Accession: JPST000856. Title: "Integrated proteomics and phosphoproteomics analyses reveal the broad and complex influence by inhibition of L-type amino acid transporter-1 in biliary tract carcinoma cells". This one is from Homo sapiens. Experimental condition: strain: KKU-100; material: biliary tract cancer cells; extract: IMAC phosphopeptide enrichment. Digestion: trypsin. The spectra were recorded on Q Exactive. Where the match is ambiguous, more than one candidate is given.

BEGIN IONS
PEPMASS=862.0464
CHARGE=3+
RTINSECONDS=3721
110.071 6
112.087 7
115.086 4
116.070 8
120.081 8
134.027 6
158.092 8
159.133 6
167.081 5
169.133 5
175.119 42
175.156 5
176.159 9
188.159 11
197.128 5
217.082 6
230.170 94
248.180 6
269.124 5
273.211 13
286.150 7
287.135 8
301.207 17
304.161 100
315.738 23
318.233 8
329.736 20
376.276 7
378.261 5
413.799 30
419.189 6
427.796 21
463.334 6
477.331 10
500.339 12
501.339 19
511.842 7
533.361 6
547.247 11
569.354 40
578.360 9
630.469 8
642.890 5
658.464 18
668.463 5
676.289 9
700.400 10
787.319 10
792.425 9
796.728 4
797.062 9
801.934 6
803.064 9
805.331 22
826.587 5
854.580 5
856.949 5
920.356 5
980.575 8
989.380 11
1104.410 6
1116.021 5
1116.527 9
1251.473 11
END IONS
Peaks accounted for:
175.119  y1
304.161  y2
419.189  y3
547.247  y4
676.289  y5
805.331  y6
920.356  y7
301.207  b1
658.464  b2
329.736  b2^2
378.261  b3^2
854.580  b4
427.796  b4^2
477.331  b5^2
158.092  y1-17
286.150  y2-18
287.135  y2-17
787.319  y6-18
989.380  y8-98
1104.410  y9-98
1251.473  y10-98
511.842  b6-98^2
569.354  b7-98^2
642.890  b8-98^2
700.400  b9-98^2
273.211  a1
630.469  a2
826.587  a4
169.133  internal PV-28
197.128  internal PV
112.087  imm R-17
120.081  imm F
230.170  intact tag
Assignment: [TMT6plex]-AK[TMT6plex]PVVS[Phospho]DFDS[Phospho]DEEQDER
Match probability: 99%
Alternative assignments: none close
Calculated monoisotopic mass: 2583.1185 Da
Matched intensity: 68%
Bonds covered: 12 of 16
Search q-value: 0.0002
Taxon: Homo sapiens
Measured neutral mass: 2583.117 Da